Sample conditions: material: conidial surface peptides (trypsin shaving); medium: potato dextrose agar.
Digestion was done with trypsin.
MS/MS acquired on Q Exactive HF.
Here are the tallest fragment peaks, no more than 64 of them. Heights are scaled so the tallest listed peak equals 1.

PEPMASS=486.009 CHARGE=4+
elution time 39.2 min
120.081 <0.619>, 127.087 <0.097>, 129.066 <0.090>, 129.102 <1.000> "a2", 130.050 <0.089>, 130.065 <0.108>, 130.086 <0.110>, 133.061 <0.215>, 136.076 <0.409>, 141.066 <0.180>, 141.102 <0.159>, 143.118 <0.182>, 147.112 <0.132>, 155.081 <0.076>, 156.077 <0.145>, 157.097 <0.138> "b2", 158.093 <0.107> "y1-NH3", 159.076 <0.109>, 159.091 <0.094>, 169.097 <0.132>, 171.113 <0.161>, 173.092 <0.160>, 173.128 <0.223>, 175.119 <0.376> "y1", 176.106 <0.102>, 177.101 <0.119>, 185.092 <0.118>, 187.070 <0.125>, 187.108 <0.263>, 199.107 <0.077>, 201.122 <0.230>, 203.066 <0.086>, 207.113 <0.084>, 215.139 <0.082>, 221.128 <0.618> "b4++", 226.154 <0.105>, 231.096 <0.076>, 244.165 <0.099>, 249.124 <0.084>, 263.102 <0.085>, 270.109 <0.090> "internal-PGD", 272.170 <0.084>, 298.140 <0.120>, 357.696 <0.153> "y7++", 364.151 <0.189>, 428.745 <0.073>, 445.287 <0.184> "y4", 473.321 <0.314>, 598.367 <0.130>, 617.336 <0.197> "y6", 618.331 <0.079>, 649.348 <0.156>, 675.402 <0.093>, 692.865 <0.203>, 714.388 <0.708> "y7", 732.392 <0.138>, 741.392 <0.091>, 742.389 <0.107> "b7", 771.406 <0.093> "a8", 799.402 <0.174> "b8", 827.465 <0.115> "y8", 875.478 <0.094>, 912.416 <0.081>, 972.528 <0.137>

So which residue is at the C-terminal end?
The residue is arginine (R).

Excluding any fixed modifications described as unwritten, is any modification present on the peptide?
None to report.

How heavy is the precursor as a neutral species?
1940.007 Da, obtained as 4 × (m/z − 1.00728).

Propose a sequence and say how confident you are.
1. VGRQATEGLSDIPGDAKAR: 99%

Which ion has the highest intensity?
Ion: a2. m/z: 129.102. Corresponds to the first 2 residues (VG), charge 1+, minus CO.